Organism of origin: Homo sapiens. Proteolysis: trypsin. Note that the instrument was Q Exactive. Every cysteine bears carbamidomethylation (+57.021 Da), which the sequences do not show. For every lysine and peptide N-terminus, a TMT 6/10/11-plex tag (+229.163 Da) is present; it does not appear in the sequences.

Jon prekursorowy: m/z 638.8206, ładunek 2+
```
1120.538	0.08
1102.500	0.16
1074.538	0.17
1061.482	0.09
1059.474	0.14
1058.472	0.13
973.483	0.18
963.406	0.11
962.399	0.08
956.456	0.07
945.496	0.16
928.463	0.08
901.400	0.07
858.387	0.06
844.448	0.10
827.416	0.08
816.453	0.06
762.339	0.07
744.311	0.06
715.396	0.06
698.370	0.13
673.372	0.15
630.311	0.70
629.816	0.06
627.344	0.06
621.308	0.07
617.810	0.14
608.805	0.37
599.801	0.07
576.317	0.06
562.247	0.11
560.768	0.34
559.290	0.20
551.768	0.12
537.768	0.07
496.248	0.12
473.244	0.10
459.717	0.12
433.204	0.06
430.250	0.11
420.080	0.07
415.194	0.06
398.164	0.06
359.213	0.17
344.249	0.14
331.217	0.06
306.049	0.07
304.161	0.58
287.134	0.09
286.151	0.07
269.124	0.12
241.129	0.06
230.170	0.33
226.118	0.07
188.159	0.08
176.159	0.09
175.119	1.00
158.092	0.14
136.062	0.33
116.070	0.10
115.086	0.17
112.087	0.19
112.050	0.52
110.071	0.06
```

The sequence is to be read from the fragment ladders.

With a charge of 2+, the precursor at m/z 638.8206 amounts to 1275.627 Da as a neutral molecule.

From the C-terminus, the y series, with water plus one proton (19.018) as its origin:
y1 175.119: +156.101 = R
y2 304.161: +129.042 = E
y3 433.204: +129.043 = E
y4 562.247: +129.043 = E
Taking the last y ion from MH+ leaves 714.39 = a gap of unknown composition

b series from the N-terminal end, starting value H+ (1.007):
b1 359.213: +358.206 = E with the terminal +229.16
b2 430.250: +71.037 = A
b3 559.290: +129.040 = E
b4 715.396: +156.106 = R
b6 973.483: +258.087 = possibly E + E
Subtract the last b ion from the whole peptide (MH+, less water): 285.14 = a gap consistent with E + R, or V + W

Assigned peptide EAEREEER, theoretical mass 1275.626 Da.

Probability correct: 99%
Peak assignments:
m/z 112.087: immonium R-NH3
m/z 158.092: y1-NH3
m/z 175.119: y1
m/z 230.170: whole tag
m/z 286.151: y2-H2O
m/z 287.134: y2-NH3
m/z 304.161: y2
m/z 331.217: a1
m/z 359.213: b1
m/z 415.194: y3-H2O
m/z 430.250: b2
m/z 433.204: y3
m/z 459.717: y7²⁺
m/z 551.768: b7²⁺
m/z 559.290: b3
m/z 562.247: y4
m/z 629.816: parent-H2O²⁺
m/z 630.311: parent-NH3²⁺
m/z 698.370: b4-NH3
m/z 715.396: b4
m/z 827.416: b5-NH3
m/z 901.400: y7-NH3
m/z 956.456: b6-NH3
m/z 973.483: b6